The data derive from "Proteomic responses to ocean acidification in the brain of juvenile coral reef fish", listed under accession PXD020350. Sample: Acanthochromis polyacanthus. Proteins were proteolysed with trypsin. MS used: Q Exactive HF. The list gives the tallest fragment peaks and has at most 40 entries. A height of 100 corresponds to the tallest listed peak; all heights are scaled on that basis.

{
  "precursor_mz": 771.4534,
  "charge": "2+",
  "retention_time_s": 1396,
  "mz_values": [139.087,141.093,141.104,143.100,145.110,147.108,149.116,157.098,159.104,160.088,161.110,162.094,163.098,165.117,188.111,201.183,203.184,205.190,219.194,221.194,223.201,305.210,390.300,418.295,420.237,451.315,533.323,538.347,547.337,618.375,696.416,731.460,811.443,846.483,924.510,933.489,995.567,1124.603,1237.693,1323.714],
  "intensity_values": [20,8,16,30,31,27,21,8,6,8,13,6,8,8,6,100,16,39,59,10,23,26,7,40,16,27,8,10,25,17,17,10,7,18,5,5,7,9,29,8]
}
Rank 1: (itraq8)-LEALDSASK(itraq8) (secure)
Modifications: an iTRAQ 8-plex tag on the N-terminus and an iTRAQ 8-plex tag on K9
Elemental formula: C53[13C]14H116N16[15N]2O22
Precursor error: +0.0 ppm
Backbone bonds with an ion: 7 of 8
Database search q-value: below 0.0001
Neutral mass: 1540.892 Da
Order taken from the database: S6-A7
Annotation: y1+ +K(itraq8) 451.315; y2+ +S 538.347; y4+ +SA 696.416; y5+ +D 811.443; y7+ +AL 995.567; y8+ +E 1124.603; b1+ +(itraq8)-L 418.295; b2+ +E 547.337; b3+ +A 618.375; b4+ +L 731.460; b5+ +D 846.483; a1+ 390.300; tag ion 305.210